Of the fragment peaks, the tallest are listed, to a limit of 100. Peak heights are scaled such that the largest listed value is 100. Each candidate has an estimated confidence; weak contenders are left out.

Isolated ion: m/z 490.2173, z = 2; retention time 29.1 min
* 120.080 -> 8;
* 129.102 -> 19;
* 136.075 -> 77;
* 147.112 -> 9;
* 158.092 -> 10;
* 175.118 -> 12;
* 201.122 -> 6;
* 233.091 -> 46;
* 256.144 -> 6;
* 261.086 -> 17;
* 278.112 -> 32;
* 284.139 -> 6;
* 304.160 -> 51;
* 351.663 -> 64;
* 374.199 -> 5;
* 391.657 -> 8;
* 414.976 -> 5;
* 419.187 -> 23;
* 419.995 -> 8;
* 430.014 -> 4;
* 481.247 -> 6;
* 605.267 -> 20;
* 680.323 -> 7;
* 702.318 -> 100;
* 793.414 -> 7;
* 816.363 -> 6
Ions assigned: 702.32 y5, 136.08 imm. Y, 351.66 y5^2, 304.16 y2, 278.11 b2, 419.19 y3, 605.27 y4, 261.09 b2-17, 175.12 y1, 158.09 y1-17, 256.14 internal-PW-28, 284.14 internal-PW, 816.36 y6
Peptide call: YNPWDER (confidence 0.99)
Formula: C44H58N12O14
Monoisotopic mass: 978.4195 Da
Error: +0.5 ppm
Explained intensity: 75%
Backbone bonds with an ion: 6 of 6
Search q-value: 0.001
Organism: Mycolicibacterium smegmatis
Observed mass: 978.420 Da

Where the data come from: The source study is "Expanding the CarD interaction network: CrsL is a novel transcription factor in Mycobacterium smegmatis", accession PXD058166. The sample under study is from Mycolicibacterium smegmatis. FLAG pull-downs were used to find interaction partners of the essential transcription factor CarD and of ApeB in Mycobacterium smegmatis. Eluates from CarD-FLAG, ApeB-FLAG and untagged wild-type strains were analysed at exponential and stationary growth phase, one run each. Experimental condition: material: cells; genotype: CarD-FLAG; treatment: anhydrotetracycline induction; dose: 1 ng/mL anhydrotetracycline; time: exponential phase (6 h); medium: Middlebrook 7H9 with 0.2% glycerol and 0.05% Tween 80; extract: anti-FLAG immunoprecipitation eluate. Digest: trypsin. Precursors were fragmented using HCD; instrument: Orbitrap Fusion Lumos.